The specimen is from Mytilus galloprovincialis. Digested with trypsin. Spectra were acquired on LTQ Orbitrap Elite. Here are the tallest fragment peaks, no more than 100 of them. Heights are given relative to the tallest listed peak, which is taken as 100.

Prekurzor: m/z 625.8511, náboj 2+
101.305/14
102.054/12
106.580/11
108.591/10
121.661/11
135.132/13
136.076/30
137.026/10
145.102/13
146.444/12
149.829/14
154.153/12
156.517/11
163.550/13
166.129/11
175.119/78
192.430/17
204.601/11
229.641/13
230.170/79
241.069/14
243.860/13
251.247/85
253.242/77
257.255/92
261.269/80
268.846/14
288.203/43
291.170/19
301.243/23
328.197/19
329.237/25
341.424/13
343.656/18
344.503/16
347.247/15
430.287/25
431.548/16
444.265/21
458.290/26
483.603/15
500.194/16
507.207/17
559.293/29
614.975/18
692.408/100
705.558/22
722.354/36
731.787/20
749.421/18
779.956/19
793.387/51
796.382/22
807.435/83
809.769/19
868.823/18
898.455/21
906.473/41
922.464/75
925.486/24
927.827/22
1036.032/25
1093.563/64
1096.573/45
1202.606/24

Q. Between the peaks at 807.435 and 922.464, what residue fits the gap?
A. It works out to 115.029, which fits asparagine (N) with deamidation (residue mass 115.027).

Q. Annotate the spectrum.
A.
175.119,y1
692.408,y6
807.435,y7
922.464,y8
329.237,b1
444.265,b2
559.293,b3
722.354,b4
793.387,b5
906.473,b6
328.197,y3-NH3
301.243,a1
136.076,immonium Y
230.170,whole tag

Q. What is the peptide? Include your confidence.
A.
1) [TMT6plex]-VN[Deamidated]DYALAVR [confident, 99%]

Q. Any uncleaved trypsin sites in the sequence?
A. Count: 0.

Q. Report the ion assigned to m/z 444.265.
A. The ion b2 gives the peak at m/z 444.265; it corresponds to the first 2 residues (VN), charge 1+.